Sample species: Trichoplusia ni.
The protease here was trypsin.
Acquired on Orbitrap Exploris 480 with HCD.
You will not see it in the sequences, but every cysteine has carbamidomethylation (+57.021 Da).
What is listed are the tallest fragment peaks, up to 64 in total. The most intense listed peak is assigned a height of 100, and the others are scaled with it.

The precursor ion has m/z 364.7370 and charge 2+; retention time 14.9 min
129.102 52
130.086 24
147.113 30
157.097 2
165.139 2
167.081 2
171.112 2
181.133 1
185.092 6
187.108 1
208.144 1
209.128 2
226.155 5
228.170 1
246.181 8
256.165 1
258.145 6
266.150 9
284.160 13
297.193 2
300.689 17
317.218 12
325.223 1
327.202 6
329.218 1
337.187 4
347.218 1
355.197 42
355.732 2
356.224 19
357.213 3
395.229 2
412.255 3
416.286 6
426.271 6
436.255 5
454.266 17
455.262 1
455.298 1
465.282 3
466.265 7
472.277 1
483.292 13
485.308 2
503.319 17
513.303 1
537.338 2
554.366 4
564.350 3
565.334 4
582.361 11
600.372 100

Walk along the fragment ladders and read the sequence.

For precursor m/z 364.7370 and charge 2+: neutral mass 727.459 Da.

The y series goes from the C-terminus, and its starting value is water plus a proton (19.018):
y1 147.113: +128.095 = K
y2 246.181: +99.068 = V
y3 317.218: +71.037 = A
y4 416.286: +99.068 = V
y5 503.319: +87.033 = S
y6 600.372: +97.053 = P
End of the y ladder to MH+: 128.09 = K

Series: b; read from: N-terminus; start: a proton (1.007):
b2 226.155: +225.148 = possibly K + P
b4 412.255: +186.100 = possibly S + V
b5 483.292: +71.037 = A
b6 582.361: +99.069 = V
Last b ion to MH+ minus water: 128.10 = K

Matched peptide: KPSVAVK. Calculated mass: 727.459 Da.

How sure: secure
Fragment ions: y1 +K (147.11), y2 +V (246.18), y3 +A (317.22), y4 +V (416.29), y5 +S (503.32), y6 +P (600.37), y6^2+ (300.69), b2 +KP (226.16), b4 +SV (412.26), b5 +A (483.29), b6 +V (582.36), y1-H2O (129.10), y1-NH3 (130.09), y2-H2O (228.17), y5-H2O (485.31), b2-H2O (208.14), b2-NH3 (209.13), b4-NH3 (395.23), b5-H2O (465.28), b5-NH3 (466.27), b6-H2O (564.35), b6-NH3 (565.33), a5 (455.30), a6 (554.37), precursor-H2O^2+ (355.73), precursor-NH3^2+ (356.22), int PS-CO (157.10), int PS-H2O (167.08), int VA (171.11), int PS (185.09), int SV (187.11), int SVA (258.15), int PSV-H2O (266.15), int PSV (284.16), int PSVA (355.20), int SVAV (357.21), int PSVAV (454.27)